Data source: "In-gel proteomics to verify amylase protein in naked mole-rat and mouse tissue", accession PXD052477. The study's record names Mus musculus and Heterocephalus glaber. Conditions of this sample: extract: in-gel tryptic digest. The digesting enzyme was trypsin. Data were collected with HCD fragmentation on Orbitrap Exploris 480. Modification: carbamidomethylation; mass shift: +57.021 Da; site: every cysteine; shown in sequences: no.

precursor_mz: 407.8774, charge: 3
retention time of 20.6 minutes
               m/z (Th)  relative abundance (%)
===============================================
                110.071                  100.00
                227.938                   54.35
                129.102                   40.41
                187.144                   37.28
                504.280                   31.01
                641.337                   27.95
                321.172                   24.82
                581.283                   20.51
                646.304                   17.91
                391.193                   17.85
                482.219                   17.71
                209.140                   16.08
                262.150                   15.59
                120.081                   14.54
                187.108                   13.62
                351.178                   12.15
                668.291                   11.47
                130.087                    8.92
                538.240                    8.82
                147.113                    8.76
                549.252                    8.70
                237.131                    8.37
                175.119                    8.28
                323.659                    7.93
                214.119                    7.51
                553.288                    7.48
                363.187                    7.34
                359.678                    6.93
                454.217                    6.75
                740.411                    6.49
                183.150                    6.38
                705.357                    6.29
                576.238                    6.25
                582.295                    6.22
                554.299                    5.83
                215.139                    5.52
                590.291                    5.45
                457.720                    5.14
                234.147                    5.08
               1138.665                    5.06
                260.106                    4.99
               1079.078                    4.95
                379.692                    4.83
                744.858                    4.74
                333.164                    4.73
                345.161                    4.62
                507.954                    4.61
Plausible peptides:
1. HVNMVHIESR | very high
Formula: C51H84N18O15S
Calculated monoisotopic mass: 1220.6084 Da
Precursor error: +1.6 ppm
Explained intensity: 50%
Bonds covered: 8 of 9
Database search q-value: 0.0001
Peak identities: 175.119 y_1 +R; 262.150 y_2 +S; 391.193 y_3 +E; 504.280 y_4 +I; 641.337 y_5 +H; 321.172 y_5^2+; 740.411 y_6 +V; 237.131 b_2 +HV; 351.178 b_3 +N; 482.219 b_4 +M; 581.283 b_5 +V; 359.678 b_6^2+ +H; 333.164 b_3-18; 209.140 a_2; 214.119 int VN; 345.161 int VNM; 110.071 imm. H